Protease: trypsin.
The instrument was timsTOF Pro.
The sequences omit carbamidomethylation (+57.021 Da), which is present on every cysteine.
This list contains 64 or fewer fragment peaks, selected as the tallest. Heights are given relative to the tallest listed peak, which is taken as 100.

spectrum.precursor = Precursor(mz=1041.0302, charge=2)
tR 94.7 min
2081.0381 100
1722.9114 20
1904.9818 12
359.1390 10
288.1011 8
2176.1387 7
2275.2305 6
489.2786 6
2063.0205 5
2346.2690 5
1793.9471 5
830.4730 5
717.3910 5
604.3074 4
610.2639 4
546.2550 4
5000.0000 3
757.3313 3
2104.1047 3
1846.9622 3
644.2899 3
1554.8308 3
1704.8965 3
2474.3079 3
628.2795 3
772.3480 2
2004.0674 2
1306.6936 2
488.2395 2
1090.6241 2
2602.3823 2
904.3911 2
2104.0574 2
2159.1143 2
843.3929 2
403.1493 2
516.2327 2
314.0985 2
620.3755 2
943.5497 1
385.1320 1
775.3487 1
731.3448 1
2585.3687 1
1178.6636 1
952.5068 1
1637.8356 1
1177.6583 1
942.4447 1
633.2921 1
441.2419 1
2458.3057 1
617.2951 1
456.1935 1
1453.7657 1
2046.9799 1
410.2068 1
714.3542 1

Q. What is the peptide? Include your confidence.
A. (ac)-MNAPATFESFLLLDGERK
ID confidence: very strong, 99%
Could also be: none close

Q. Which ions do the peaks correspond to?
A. 489.2786 (y4) | 604.3074 (y5) | 717.3910 (y6) | 830.4730 (y7) | 943.5497 (y8) | 1090.6241 (y9) | 1177.6583 (y10) | 1306.6936 (y11) | 1453.7657 (y12) | 1554.8308 (y13) | 1722.9114 (y15) | 1793.9471 (y16) | 288.1011 (b2) | 359.1390 (b3) | 456.1935 (b4) | 628.2795 (b6) | 775.3487 (b7) | 904.3911 (b8) | 1704.8965 (y15-H2O) | 610.2639 (b6-H2O) | 757.3313 (b7-H2O) | 2081.0381 (p) | 546.2550 (internal PATFE) | 633.2921 (internal PATFES) | 1178.6636 (y10 M+1)
Likely also present: DESALQQAVATVGPISVAIDAGHTSFQLYK (3+, m/z 1039.54): 403.1493 (b4) | 516.2327 (b5) | 644.2899 (b6) | 772.3480 (b7) | 1846.9622 (y17) | 2104.1047 (y20)